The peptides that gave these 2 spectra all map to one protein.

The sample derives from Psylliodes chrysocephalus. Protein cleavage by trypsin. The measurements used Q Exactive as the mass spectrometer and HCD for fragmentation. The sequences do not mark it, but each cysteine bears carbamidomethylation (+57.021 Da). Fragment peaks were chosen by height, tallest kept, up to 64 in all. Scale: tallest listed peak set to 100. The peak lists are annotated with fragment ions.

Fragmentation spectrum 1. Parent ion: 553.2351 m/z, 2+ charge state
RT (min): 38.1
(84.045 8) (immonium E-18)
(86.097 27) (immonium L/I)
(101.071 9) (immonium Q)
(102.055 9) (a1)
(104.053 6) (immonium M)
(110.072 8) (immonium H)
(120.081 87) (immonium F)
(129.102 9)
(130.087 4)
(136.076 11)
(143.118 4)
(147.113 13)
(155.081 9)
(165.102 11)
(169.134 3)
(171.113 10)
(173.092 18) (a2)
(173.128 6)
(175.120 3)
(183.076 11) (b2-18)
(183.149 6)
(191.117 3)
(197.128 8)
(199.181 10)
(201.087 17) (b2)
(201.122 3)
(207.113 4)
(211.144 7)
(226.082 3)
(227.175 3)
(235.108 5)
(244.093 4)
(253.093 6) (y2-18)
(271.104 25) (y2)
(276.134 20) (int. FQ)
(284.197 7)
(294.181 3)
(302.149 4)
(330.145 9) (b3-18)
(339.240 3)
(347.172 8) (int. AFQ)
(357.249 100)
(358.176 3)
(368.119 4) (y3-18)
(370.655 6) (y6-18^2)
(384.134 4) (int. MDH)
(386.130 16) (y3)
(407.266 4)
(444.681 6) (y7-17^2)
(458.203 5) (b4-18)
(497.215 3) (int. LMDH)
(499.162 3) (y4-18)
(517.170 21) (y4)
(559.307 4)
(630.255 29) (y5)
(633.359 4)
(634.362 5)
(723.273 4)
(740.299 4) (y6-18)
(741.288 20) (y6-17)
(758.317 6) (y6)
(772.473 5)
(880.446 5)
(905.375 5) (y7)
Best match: EAFQLMDHD
Match probability: 99%
Other possibilities: none close

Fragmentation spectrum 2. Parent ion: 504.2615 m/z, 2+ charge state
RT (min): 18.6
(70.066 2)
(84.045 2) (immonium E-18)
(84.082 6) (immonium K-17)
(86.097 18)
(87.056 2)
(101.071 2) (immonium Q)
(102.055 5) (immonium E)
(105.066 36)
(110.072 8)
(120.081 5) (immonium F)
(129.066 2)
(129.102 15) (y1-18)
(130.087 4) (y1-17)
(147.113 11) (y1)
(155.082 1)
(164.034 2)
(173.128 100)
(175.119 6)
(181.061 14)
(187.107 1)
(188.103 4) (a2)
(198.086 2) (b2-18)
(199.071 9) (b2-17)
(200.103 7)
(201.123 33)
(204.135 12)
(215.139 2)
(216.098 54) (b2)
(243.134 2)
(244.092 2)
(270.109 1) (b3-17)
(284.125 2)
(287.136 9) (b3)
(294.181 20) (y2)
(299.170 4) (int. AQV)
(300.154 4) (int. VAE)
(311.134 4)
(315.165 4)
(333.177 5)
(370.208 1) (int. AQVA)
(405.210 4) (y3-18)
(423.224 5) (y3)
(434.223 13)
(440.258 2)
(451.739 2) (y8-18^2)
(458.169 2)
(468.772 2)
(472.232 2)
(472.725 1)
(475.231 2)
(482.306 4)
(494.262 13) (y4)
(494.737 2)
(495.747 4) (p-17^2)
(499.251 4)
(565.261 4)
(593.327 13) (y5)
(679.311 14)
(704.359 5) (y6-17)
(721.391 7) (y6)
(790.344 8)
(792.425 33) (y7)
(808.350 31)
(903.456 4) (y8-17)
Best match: SQAQVAEFK
Match probability: 99%
Other possibilities: none close

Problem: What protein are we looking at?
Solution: EF-hand domain-containing protein (PSYICH_LOCUS14767, A0A9P0D530).

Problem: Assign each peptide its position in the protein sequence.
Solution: SQAQVAEFK (50-58), EAFQLMDHD (59-67).

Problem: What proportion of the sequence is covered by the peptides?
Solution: That is 18 of 198 residues, so 9%.